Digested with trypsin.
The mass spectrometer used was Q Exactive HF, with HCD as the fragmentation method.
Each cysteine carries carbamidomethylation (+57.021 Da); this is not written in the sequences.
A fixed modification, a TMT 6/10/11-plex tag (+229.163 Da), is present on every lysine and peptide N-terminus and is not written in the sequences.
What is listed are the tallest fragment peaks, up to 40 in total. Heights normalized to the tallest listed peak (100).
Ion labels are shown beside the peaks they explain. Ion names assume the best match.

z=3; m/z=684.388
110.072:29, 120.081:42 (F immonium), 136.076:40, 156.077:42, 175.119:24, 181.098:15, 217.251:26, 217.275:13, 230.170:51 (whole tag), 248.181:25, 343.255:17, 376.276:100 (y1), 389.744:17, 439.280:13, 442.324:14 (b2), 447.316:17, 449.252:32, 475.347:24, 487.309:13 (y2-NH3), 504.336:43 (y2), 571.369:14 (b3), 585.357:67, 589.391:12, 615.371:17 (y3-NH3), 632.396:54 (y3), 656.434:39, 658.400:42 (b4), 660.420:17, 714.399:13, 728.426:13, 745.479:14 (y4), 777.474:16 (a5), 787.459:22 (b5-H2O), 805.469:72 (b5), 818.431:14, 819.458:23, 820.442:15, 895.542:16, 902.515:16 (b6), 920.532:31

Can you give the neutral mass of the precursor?
Neutral mass = 3 × (m/z − 1.00728) = 2050.142 Da.

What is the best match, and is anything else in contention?
VLESFPTESSIQQK
Confidence: confident